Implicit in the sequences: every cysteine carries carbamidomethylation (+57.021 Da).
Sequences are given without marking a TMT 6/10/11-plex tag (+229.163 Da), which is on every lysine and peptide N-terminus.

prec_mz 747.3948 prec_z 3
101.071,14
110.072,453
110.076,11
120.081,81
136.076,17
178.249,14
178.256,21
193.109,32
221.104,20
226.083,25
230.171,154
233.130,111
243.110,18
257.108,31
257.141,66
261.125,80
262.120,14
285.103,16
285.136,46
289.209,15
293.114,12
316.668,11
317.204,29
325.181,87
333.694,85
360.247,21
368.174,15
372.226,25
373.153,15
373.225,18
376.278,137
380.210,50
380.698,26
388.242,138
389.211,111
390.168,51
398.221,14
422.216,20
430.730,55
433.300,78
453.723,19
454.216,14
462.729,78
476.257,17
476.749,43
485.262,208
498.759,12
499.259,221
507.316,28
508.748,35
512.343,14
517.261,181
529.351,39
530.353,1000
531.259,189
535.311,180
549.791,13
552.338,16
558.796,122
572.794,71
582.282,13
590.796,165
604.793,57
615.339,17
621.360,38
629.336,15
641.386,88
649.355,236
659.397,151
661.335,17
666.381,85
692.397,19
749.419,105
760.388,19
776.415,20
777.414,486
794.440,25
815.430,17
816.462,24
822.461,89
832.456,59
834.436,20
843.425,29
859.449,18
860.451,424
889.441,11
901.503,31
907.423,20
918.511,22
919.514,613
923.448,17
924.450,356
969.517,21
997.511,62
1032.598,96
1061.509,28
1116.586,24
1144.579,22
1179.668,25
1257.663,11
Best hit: SAFNQM[Oxidation]HFLPYEPGK (confident, 99%)
Modified residues: oxidation on M6; Precursor error: +5.5 ppm; Bonds covered: 14 of 14; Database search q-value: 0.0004; Precursor neutral mass: 2239.163 Da; Order not fixed by the main ion series: none
Assignments: y1 (376.278), y2 (433.300), y3 (530.353), y4 (659.397), y5 (822.461), y6 (919.514), y7 (1032.598), y8 (1179.668), b1 (317.204), b2 (388.242), b3 (535.311), b4 (649.355), b5 (777.414), b6 (924.450), b7 (1061.509), b7++ (531.259), b8++ (604.793), b9++ (661.335), y3-H2O (512.343), y4-H2O (641.386), y6-H2O (901.503), b5-NH3 (760.388), b6-CH4SO (860.451), b6-NH3 (907.423), b7-CH4SO (997.511), b8-CH4SO (1144.579), b9-CH4SO (1257.663), a1 (289.209), a2 (360.247), a3 (507.316), a4 (621.360), a5 (749.419), int PY-CO (233.130), int NQ (243.110), int M[Oxidation]H-CO (257.108), int HF-CO (257.141), int PY (261.125), int FN (262.120), int M[Oxidation]H (285.103), int HF (285.136), int YE (293.114), int PYE (390.168), int HFL (398.221), Imm-Q (101.071), Imm-H (110.072), Imm-F (120.081), Imm-Y (136.076), cleaved tag (230.171)

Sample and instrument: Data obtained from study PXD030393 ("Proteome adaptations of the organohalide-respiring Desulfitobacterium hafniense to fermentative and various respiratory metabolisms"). Sample from Desulfitobacterium hafniense DCB-2. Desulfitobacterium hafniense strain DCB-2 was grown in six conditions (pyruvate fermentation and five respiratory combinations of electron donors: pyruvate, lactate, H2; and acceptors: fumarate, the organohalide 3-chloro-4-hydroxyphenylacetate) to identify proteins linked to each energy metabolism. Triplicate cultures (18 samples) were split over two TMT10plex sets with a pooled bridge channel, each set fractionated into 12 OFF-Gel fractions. Sample conditions: strain: DCB-2; material: cells; extract: OFF-Gel peptide fraction; fraction: 09. For digestion, trypsin was used. Tandem mass spectra were obtained on Orbitrap Fusion Lumos by means of HCD fragmentation.